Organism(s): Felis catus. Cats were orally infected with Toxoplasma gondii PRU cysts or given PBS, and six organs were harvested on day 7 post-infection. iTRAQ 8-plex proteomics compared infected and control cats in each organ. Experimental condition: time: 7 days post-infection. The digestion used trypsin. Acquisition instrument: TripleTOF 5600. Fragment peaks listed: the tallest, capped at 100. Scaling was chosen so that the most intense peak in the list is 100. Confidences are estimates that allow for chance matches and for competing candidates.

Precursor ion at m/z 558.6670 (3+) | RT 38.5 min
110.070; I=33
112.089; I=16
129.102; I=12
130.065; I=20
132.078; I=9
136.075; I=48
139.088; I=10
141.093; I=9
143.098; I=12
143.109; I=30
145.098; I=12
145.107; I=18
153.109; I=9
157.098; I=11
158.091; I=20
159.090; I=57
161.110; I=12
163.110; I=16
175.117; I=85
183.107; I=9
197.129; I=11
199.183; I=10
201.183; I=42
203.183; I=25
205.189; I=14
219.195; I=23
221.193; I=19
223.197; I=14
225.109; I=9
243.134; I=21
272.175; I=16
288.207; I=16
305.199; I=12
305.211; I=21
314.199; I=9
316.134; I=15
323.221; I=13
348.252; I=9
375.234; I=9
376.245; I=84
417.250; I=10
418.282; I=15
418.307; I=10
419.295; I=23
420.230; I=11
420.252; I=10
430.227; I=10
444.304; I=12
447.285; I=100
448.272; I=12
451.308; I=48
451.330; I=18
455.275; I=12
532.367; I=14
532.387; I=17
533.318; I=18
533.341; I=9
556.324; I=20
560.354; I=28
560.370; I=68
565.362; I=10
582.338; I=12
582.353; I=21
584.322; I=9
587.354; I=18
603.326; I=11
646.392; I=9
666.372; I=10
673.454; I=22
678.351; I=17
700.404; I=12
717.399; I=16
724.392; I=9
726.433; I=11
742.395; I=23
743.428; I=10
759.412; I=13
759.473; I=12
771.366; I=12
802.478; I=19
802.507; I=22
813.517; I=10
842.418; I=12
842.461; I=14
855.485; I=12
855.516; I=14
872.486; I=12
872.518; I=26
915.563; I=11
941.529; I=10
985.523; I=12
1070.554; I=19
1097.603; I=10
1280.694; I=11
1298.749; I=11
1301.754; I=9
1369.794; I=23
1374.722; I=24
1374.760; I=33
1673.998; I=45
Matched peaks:
  175.117 y1
  444.304 y3
  759.412 y5
  872.518 y6
  1298.749 y10
  376.245 b1
  447.285 b2
  560.370 b3
  673.454 b4
  802.507 b5
  158.091 y1-NH3
  314.199 y2-NH3
  556.324 y4-NH3
  742.395 y5-NH3
  855.485 y6-NH3
  1097.603 y8-NH3
  348.252 a1
  419.295 a2
  532.367 a3
  1673.998 precursor
  159.090 W immonium
  305.211 cleaved tag
Best hit: (itraq8)-AALLELWELRR - 0.99
Monoisotopic mass: 1672.9931 Da; Precursor error: -8.3 ppm; Bonds covered: 8 of 10; Organism: Felis catus; Observed mass: 1672.979 Da; Order not shown by the fragments: W7-E8, L9-R10